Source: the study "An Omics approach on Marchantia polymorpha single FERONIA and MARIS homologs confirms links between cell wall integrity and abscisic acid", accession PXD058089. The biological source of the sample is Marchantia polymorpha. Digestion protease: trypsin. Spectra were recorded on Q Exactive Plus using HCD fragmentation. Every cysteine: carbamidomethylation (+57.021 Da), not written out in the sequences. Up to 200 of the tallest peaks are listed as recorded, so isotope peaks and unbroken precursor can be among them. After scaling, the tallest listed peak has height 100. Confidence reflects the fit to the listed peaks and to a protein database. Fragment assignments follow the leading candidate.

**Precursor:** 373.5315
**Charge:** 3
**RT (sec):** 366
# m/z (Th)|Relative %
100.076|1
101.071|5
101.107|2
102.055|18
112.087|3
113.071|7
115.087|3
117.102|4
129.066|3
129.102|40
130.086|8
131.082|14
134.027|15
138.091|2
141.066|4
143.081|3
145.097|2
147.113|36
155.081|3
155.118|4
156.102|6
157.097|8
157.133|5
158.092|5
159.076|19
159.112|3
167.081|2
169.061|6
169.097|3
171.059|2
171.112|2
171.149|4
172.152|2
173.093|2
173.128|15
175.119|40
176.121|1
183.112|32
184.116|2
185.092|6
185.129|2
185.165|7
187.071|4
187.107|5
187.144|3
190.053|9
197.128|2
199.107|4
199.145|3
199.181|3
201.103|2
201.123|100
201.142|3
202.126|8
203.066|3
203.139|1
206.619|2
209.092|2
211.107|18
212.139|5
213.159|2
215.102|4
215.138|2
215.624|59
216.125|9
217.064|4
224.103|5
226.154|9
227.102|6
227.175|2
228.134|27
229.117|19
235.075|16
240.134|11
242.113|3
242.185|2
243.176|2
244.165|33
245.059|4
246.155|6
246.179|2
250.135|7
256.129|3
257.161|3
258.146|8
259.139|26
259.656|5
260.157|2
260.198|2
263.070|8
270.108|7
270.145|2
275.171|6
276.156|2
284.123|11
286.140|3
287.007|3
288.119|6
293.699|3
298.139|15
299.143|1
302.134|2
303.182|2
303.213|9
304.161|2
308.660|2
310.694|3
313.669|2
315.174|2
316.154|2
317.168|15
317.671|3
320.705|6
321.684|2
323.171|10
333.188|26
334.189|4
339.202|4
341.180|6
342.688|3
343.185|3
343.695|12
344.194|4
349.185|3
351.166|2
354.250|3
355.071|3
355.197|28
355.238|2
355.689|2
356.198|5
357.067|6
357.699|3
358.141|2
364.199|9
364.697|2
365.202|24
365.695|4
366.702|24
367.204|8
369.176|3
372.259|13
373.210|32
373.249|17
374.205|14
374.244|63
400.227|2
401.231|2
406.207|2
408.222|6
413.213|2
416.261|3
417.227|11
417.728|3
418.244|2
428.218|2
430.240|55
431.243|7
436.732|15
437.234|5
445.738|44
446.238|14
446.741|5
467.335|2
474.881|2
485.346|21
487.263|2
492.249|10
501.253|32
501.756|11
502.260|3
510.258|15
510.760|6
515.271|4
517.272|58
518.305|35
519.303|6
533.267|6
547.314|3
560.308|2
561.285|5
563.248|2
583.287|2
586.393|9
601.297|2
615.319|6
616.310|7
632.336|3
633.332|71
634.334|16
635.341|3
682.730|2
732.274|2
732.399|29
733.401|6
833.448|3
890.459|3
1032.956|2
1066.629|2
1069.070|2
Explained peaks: imm. Q at 101.071, imm. K at 101.107, imm. E at 102.055, imm. R-NH3 at 112.087, y1-NH3 at 158.092, y1 at 175.119, y1 isotope at 176.121, a2 at 201.123, a2 isotope at 202.126, b2-H2O at 211.107, b2 at 229.117, a3 at 258.146, y4 2+ at 259.656, y4 2+ isotope at 260.157, internal-EGT-H2O at 270.108, internal-VDS-H2O at 284.123, b3 at 286.140, internal-EGT at 288.119, internal-VDS at 302.134, y2 at 303.213, y5-NH3 2+ at 308.660, y5 2+ at 317.168, y5 2+ isotope at 317.671, internal-SQK at 344.194, y6-H2O 2+ at 357.699, y6 2+ at 366.702, y6 2+ isotope at 367.204, b4-H2O at 369.176, y7-H2O 2+ at 408.222, y7 2+ at 417.227, y7 2+ isotope at 417.728, y8-H2O 2+ at 436.732, y8-H2O 2+ isotope at 437.234, y8 2+ at 445.738, y8 2+ isotope at 446.238, y8 2+ 2nd isotope at 446.741, y9-H2O 2+ at 501.253, y9-H2O 2+ isotope at 501.756, y9-H2O 2+ 2nd isotope at 502.260, y9 2+ at 510.258, y9 2+ isotope at 510.760, y4 at 518.305, y4 isotope at 519.303, y5-H2O at 615.319, y5-NH3 at 616.310, y5 at 633.332, y5 isotope at 634.334, y5 2nd isotope at 635.341, y6 at 732.399, y6 isotope at 733.401, y7 at 833.448, y8 at 890.459
Call: VEGTVDSQKR
Estimated confidence: high
Mods: none
Formula: C45H79N15O18
Monoisotopic mass: 1117.5728 Da
Bond coverage: 8 of 9
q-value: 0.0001
Precursor neutral mass: 1117.573 Da